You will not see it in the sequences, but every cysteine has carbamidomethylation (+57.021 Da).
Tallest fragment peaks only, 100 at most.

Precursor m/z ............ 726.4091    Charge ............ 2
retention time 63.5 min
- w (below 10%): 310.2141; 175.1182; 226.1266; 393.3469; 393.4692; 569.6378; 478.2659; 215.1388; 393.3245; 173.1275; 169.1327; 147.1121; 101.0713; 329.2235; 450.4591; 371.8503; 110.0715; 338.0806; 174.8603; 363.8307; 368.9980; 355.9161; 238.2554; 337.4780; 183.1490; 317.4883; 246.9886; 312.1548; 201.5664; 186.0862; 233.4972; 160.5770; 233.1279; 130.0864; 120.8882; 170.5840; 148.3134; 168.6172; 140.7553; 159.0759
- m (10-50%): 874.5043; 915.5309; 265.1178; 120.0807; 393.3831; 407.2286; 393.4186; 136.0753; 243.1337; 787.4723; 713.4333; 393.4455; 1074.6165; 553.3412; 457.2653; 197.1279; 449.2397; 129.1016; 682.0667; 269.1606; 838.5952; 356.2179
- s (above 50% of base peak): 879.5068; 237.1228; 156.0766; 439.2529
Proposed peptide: TYLSISPVLAPYK
Match confidence: near certain
Intensity explained: 29% | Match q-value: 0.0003 | Measured neutral mass: 1450.804 Da | Residues the ladder does not order: T1-Y2, S4-I5, P7-L9, P11-Y12
Ion assignments:
| m/z | ion |
|---|---|
| 129.1016 | y1-18 |
| 130.0864 | y1-17 |
| 136.0753 | Imm-Y |
| 147.1121 | y1 |
| 237.1228 | a2 |
| 265.1178 | b2 |
| 310.2141 | int(PVL) |
| 407.2286 | y3 |
| 478.2659 | y4 |
| 787.4723 | y7 |
| 874.5043 | y8 |
| 1074.6165 | y10 |

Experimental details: Source organism: Schistosoma mansoni. The sample: material: esophageal fragment of adult worm; time: adult, 45 days after mouse infection. Digestion: trypsin. Instrument: Q Exactive HF.